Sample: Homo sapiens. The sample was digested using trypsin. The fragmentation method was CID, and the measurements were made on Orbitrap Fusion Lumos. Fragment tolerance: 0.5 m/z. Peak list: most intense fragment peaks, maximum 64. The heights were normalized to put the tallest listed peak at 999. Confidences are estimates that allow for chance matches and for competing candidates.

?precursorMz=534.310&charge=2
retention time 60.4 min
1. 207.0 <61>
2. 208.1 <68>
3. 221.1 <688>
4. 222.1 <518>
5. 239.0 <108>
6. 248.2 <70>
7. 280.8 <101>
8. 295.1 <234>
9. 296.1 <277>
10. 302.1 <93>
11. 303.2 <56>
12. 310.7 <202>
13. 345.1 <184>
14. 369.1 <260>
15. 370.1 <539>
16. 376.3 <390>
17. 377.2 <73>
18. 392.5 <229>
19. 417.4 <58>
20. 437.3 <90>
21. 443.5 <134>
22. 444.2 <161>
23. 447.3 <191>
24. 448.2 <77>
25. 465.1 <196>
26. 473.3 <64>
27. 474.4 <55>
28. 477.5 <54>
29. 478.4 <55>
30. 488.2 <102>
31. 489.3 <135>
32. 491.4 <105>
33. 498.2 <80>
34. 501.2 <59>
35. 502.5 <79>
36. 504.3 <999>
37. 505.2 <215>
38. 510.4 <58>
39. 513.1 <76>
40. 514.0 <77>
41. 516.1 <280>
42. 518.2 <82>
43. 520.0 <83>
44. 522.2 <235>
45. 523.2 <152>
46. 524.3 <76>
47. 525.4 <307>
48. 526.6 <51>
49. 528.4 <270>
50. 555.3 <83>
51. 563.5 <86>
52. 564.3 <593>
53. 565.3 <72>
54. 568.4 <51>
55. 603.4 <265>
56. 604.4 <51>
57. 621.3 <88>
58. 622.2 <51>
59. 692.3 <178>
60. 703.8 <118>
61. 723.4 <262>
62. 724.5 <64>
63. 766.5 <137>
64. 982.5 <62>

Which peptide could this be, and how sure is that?
MGIYVGAK(tmt), 0.99

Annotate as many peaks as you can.
y1 376.3
y2 447.3
y3 504.3
y4 603.4
y5 766.5
b3 302.1
b4 465.1
b5 564.3
b6 621.3
b7 692.3
precursor-H2O 2+ 525.4
y1 M+1 377.2
y3 M+1 505.2
b5 M+1 565.3
y4 M+1 604.4